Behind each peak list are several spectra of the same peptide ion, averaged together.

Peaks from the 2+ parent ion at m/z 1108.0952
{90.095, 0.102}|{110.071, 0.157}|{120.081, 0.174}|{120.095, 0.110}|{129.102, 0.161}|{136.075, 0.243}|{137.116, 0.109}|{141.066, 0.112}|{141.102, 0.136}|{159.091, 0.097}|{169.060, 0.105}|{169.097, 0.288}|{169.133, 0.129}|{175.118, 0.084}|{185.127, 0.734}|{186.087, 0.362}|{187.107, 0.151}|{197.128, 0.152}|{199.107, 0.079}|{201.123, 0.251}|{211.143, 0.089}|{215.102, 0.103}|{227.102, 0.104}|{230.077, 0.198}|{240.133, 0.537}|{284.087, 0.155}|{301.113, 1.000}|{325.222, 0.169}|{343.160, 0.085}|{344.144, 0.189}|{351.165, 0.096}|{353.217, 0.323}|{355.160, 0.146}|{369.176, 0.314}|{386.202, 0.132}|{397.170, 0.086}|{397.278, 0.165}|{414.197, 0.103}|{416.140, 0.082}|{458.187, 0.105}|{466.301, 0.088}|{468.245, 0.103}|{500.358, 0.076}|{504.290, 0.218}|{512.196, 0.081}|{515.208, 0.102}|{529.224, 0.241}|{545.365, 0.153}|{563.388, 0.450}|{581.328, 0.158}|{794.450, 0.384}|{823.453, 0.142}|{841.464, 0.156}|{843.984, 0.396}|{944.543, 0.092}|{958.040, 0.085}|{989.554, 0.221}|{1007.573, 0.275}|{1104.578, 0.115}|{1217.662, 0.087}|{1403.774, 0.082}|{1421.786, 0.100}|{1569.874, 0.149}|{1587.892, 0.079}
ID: ANDIDVPAALIDSEIDVLR(+10)R(+10)
Reliability: 0.90
Formula: C82[13C]12H159N19[15N]8O33 | Monoisotopic mass: 2214.1759 Da | Source protein: Trigger factor (tig, P0A850) | Location: 297-316 | Protein's organism: Escherichia coli | Stretches of unproven order: A1-N2, P7-D12, S13-D16, V17-R19
Fragment annotation: 141.102: internal PA-CO; 169.060: b2-NH3; 169.097: internal PA; 169.133: internal VP-CO; 185.127: y1; 186.087: b2; 187.107: internal DV-CO; 197.128: internal VP; 215.102: internal DV; 230.077: internal ND; 240.133: internal PAA; 284.087: b3-NH3; 301.113: b3; 343.160: internal NDI; 344.144: internal DID; 353.217: internal PAAL; 386.202: a4; 397.170: b4-NH3; 414.197: b4; 458.187: internal NDID; 466.301: internal PAALI; 512.196: b5-NH3; 529.224: b5; 563.388: y4; 581.328: internal PAALID; 794.450: y14++; 843.984: y15++; 958.040: y17++; 989.554: y8-H2O; 1007.573: y8; 1104.578: y9-H2O; 1217.662: y10-H2O; 1569.874: y14-H2O; 1587.892: y14

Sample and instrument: Species sampled: Escherichia coli. The fragmentation method was HCD.